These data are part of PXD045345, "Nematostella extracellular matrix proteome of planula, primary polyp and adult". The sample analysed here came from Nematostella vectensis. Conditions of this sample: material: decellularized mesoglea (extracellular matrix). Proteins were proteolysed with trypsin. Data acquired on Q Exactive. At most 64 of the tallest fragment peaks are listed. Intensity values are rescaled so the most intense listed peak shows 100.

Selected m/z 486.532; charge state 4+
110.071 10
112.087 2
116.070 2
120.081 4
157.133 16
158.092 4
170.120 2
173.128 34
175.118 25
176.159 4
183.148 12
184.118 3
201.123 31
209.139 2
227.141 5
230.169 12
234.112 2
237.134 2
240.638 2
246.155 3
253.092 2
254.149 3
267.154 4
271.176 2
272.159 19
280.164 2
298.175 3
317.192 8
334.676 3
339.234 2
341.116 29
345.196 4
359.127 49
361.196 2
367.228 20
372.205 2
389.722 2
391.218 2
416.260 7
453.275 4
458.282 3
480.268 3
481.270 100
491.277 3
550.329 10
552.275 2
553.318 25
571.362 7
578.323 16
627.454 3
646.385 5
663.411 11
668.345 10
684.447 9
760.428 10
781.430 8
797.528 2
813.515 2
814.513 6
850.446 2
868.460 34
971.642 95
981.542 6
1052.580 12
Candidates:
1. (tmt)-HNPISLAISLDHVAAR: 99%
Chemical formula: C83[13C]4H144N25[15N]O24
Monoisotopic mass: 1942.0951 Da
Share of listed intensity explained: 60%
Cleavages seen: 14 of 15
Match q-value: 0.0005
From protein: O-phosphoseryl-tRNA(Sec) selenium transferase (NEMVEDRAFT_v1g193980, A7SVD0)
Measured neutral mass: 1942.099 Da
Order not fixed by the main ion series: I4-S5
Peak assignments: 110.071: immonium H, 112.087: immonium R-NH3, 158.092: y1-NH3, 173.128: int(IS-CO), 175.118: y1, 184.118: b1++, 201.123: int(IS), 209.139: int(HV-CO), 230.169: cleaved tag, 237.134: int(HV), 246.155: y2, 253.092: int(DH), 254.149: int(SLA-H2O), 272.159: int(SLA), 280.164: int(PIS-H2O), 298.175: int(PIS), 317.192: y3, 334.676: y6++, 339.234: a1, 367.228: b1, 389.722: b5++, 391.218: y7++, 416.260: y4, 453.275: a2, 481.270: b2, 491.277: y9++, 550.329: a3, 553.318: y5, 578.323: b3, 668.345: y6, 760.428: b5-H2O, 781.430: y7, 850.446: y8-H2O, 868.460: y8, 981.542: y9, 1052.580: y10